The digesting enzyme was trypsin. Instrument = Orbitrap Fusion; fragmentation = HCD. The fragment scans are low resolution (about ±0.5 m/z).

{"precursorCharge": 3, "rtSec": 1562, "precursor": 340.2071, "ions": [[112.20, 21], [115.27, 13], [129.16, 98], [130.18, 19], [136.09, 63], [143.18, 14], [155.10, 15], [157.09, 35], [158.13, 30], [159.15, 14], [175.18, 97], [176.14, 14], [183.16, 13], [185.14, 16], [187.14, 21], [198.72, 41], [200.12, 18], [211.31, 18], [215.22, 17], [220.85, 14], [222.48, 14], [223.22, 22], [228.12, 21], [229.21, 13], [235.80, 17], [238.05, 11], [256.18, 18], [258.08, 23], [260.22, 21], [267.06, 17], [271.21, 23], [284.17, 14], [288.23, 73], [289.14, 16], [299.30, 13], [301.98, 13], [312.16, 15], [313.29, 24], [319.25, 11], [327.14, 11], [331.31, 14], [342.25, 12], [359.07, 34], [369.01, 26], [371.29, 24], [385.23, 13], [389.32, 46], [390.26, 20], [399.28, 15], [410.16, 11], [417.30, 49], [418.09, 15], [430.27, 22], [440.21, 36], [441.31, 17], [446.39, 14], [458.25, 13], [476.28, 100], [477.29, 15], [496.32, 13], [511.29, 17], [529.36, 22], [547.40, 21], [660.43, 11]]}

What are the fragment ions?
175.18: y(1)+ +R, 288.23: y(2)+ +L, 389.32: y(3)+ +T, 476.28: y(4)+ +S, 547.40: y(5)+ +A, 660.43: y(6)+ +I, 260.22: b(2)+ +MK, 157.09: y(1)-H2O+, 271.21: y(2)-NH3+, 342.25: b(3)-NH3+, 371.29: y(3)-H2O+ or y(7)-H2O++, 477.29: y(4)+ M+1

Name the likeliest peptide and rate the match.
1. MKVIASTLR | 99%

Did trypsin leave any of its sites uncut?
The number of missed sites is 1: after K2.

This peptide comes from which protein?
Elongation factor P (efp, B7KT38), residues 1 to 9.

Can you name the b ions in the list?
b2.